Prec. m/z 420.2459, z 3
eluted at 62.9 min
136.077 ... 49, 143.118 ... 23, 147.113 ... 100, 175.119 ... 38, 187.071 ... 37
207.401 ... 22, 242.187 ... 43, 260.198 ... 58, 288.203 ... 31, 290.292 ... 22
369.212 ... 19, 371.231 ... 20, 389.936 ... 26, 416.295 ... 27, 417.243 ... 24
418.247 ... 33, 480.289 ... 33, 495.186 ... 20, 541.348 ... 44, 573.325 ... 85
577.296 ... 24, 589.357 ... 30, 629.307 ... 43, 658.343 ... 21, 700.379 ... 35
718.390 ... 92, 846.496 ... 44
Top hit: LGELKETVELK (very strong)
PTMs: none | Chemical formula: C56H99N13O19 | Monoisotopic mass: 1257.7180 Da | Error: -1.7 ppm | Matched intensity: 45% | Bonds covered: 6 of 10 | Taxon: Mus musculus | Measured neutral mass: 1257.716 Da | Residues whose order the peaks leave open: G2-E3, K5-E6, T7-E9
Labelled peaks: 147.11 (y1), 573.33 (y10(2+)), 260.20 (y2), 846.50 (y7), 242.19 (y2-H2O), 187.07 (int. GE), 480.29 (y8(2+)), 589.36 (y5), 143.12 (a2), 371.23 (y3-H2O)

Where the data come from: Source organism: Mus musculus. enzyme=trypsin. For these measurements the instrument was Orbitrap Exploris 480 and fragmentation was done by HCD.